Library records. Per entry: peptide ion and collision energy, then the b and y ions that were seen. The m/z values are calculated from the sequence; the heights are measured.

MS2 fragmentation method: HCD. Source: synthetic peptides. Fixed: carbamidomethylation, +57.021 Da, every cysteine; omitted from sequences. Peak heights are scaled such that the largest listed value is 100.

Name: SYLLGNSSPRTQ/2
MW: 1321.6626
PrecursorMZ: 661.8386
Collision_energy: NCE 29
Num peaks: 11
251.103 58 b2
364.187 49 b3
477.271 5 b4
480.249 4 y9 2+
536.791 4 y10 2+
588.310 21 y5
675.342 16 y6
789.385 15 y7
846.406 100 y8
959.490 62 y9
1072.575 17 y10

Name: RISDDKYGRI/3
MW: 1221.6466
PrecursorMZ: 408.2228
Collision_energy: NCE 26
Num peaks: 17
254.648 5 y4 2+
270.192 4 b2
318.695 19 y5 2+
345.224 36 y3
357.224 5 b3
358.190 2 b6 2+
376.208 64 y6 2+
439.722 6 b7 2+
472.251 92 b4
477.238 1 y8 2+
508.288 100 y4
533.780 1 y9 2+
587.278 51 b5
636.383 3 y5
715.373 11 b6
751.410 1 y6
953.469 1 y8

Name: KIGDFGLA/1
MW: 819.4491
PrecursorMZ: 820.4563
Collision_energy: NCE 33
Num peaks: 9
203.139 15 y2
242.186 16 b2
260.160 6 y3
299.208 19 b3
407.229 9 y4
414.235 100 b4
561.303 33 b5
618.325 27 b6
731.409 71 b7

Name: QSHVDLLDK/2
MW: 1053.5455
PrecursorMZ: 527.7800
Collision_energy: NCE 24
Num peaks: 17
147.113 34 y1
216.098 10 b2
262.140 34 y2
353.157 10 b3
375.224 10 y3
420.235 100 y7 2+
452.225 6 b4
463.751 21 y8 2+
488.308 38 y4
567.252 11 b5
603.335 36 y5
680.336 7 b6
702.403 35 y6
793.420 11 b7
839.462 39 y7
908.447 17 b8
926.494 9 y8

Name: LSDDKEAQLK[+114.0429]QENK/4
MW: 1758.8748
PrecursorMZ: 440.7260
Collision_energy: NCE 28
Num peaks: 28
131.081 2 y2 2+
147.113 20 y1
201.123 25 b2
259.632 3 y4 2+
261.156 40 y2
316.150 3 b3
344.661 2 b6 2+
380.701 13 y5 2+
390.198 23 y3
437.243 18 y6 2+
444.209 9 b8 2+
482.251 17 y11 3+
500.583 3 b12 3+
518.257 74 y4
520.594 12 y12 3+
538.597 4 b13 3+
549.604 100 y13 3+
601.312 5 y9 2+
665.360 10 y10 2+
685.849 6 b11 2+
688.315 8 b6
722.873 28 y11 2+
759.352 8 b7
760.395 64 y5
780.387 11 y12 2+
873.479 26 y6
887.411 35 b8
1000.495 3 b9

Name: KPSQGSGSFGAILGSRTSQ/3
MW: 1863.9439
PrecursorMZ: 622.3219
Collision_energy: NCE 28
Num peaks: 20
147.076 28 y1
234.108 3 y2
335.156 2 y3
374.701 9 y7 2+
431.243 3 y8 2+
467.225 4 b10 2+
491.257 3 y4
502.743 13 b11 2+
559.285 11 b12 2+
578.289 12 y5
615.828 2 b13 2+
635.311 100 y6
748.395 50 y7
765.905 5 b16 2+
816.429 5 b17 2+
859.945 16 b18 2+
861.479 7 y8
933.442 5 b10
1004.480 34 b11
1117.564 15 b12

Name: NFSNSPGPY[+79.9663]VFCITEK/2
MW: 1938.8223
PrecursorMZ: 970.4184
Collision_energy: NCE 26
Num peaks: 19
147.113 3 y1
262.119 27 b2
349.151 8 b3
377.203 20 y3
463.194 4 b4
490.287 7 y4
550.226 36 b5
618.772 10 y9 2+
647.283 3 y10 2+
650.318 11 y5
695.809 100 y11 2+
739.325 21 y12 2+
796.347 7 y13 2+
797.386 14 y6
839.863 11 y14 2+
1236.537 21 y9
1293.558 26 y10
1390.611 83 y11
1477.643 5 y12

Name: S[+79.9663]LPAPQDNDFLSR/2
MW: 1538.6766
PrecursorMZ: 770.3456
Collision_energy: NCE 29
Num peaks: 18
175.119 3 y1
262.151 4 y2
281.090 2 b2
375.235 2 y3
378.142 8 b3
449.180 2 b4
522.303 6 y4
546.259 100 y9 2+
581.778 8 y10 2+
630.304 75 y11 2+
637.330 2 y5
686.846 4 y12 2+
751.373 8 y6
866.400 9 y7
994.459 3 y8
1091.512 60 y9
1162.549 24 y10
1259.601 10 y11

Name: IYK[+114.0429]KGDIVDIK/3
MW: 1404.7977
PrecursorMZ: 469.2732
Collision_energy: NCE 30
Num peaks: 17
147.113 43 y1
260.197 100 y2
277.155 9 b2
375.224 10 y3
410.222 4 b6 2+
444.263 5 y8 2+
474.292 11 y4
519.293 5 b3
565.332 40 y9 2+
573.811 9 b9 2+
587.376 9 y5
646.864 76 y10 2+
759.425 18 y7
819.436 12 b6
887.520 21 y8
932.520 4 b7
1146.615 5 b9

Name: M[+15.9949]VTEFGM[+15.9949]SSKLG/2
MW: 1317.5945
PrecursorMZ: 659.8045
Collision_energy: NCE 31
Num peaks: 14
189.123 18 y2
247.111 100 b2
317.218 20 y3
348.159 36 b3
404.250 11 y4
421.707 6 y8 2+
477.201 16 b4
491.282 15 y5
638.318 10 y6
695.339 32 y7
842.408 46 y8
971.450 30 y9
1072.498 96 y10
1171.566 15 y11

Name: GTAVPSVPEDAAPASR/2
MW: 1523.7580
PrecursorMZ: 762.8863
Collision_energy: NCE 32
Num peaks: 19
159.076 2 b2
175.119 3 y1
230.114 15 b3
329.182 11 b4
430.241 7 y4
457.222 14 y9 2+
501.278 3 y5
506.757 4 y10 2+
513.267 4 b6
572.315 17 y6
598.799 15 y12 2+
612.335 3 b7
648.333 2 y13 2+
687.342 5 y7
816.385 2 y8
913.437 81 y9
1012.506 3 y10
1099.538 7 y11
1196.591 100 y12

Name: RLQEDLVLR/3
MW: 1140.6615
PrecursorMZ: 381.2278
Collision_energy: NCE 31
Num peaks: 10
175.119 78 y1
270.192 46 b2
288.203 89 y2
387.271 91 y3
398.251 46 b3
500.355 48 y4
527.294 20 b4
615.382 20 y5
642.321 100 b5
755.405 7 b6

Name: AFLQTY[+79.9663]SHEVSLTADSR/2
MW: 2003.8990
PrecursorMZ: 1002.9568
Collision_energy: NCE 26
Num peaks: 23
175.119 9 y1
219.113 17 b2
262.151 100 y2
332.197 7 b3
377.178 7 y3
448.215 8 y4
460.255 5 b4
549.263 24 y5
662.347 5 y6
749.379 45 y7
773.333 29 y13 2+
837.362 10 y14 2+
848.447 26 y8
893.904 36 y15 2+
977.490 27 y9
1028.424 7 b8
1114.549 21 y10
1157.466 15 b9
1201.581 25 y11
1256.535 29 b10
1444.610 10 y12
1545.658 18 y13
1743.763 19 b15

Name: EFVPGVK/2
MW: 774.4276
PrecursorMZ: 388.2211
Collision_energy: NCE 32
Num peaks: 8
147.113 12 y1
200.631 13 y4 2+
246.181 10 y2
250.166 1 y5 2+
277.118 5 b2
303.203 19 y3
400.255 100 y4
499.324 9 y5